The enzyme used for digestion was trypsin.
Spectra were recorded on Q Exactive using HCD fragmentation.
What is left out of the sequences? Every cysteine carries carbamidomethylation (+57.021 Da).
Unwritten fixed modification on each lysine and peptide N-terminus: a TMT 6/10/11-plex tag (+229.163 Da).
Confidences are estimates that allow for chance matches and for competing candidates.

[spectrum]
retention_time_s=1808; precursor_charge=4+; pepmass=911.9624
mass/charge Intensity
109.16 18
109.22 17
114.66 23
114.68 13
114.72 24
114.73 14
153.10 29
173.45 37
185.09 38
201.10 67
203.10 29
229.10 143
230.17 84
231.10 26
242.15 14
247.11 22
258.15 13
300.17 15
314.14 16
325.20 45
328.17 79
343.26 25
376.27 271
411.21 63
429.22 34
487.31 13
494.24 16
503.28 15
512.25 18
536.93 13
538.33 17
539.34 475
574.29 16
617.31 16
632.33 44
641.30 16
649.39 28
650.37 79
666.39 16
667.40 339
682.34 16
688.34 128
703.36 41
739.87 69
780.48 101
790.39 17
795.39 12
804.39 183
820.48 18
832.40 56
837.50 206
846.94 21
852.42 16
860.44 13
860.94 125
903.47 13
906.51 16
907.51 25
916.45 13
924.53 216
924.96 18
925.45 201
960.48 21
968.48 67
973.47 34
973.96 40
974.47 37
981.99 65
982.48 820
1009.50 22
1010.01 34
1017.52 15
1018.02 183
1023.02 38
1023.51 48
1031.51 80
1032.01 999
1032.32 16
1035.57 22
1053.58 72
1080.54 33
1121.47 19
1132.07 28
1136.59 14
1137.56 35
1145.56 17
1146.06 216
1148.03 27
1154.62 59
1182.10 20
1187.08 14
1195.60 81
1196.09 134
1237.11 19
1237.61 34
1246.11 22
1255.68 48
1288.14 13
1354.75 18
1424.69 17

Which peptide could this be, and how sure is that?
LCEAECEKELENVPMVTTESGLQYK [very high]

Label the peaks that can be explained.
[(376.27, "y(1)"), (539.34, "y(2)"), (667.40, "y(3)"), (780.48, "y(4)"), (837.50, "y(5)"), (924.53, "y(6)"), (1053.58, "y(7)"), (1154.62, "y(8)"), (1255.68, "y(9)"), (1354.75, "y(10)"), (343.26, "b(1)"), (503.28, "b(2)"), (632.33, "b(3)"), (703.36, "b(4)"), (832.40, "b(5)"), (1121.47, "b(7)"), (739.87, "b(8)++"), (804.39, "b(9)++"), (860.94, "b(10)++"), (925.45, "b(11)++"), (982.48, "b(12)++"), (1032.01, "b(13)++"), (1080.54, "b(14)++"), (1146.06, "b(15)++"), (1195.60, "b(16)++"), (1246.11, "b(17)++"), (649.39, "y(3)-H2O"), (650.37, "y(3)-NH3"), (820.48, "y(5)-NH3"), (906.51, "y(6)-H2O"), (907.51, "y(6)-NH3"), (1035.57, "y(7)-H2O"), (795.39, "b(9)-H2O++"), (852.42, "b(10)-NH3++"), (916.45, "b(11)-H2O++"), (973.47, "b(12)-H2O++"), (973.96, "b(12)-NH3++"), (1023.51, "b(13)-NH3++"), (1187.08, "b(16)-NH3++"), (1237.11, "b(17)-H2O++"), (1237.61, "b(17)-NH3++"), (1288.14, "b(18)-NH3++"), (1424.69, "b(21)-NH3++"), (185.09, "int TT-H2O"), (201.10, "int PM-CO"), (203.10, "int TT"), (229.10, "int PM"), (231.10, "int TE"), (242.15, "int LQ"), (258.15, "int SGL"), (328.17, "int VPM"), (429.22, "int PMVT"), (487.31, "int EK"), (230.17, "tag ion"), (1196.09, "b(16)++ iso1")]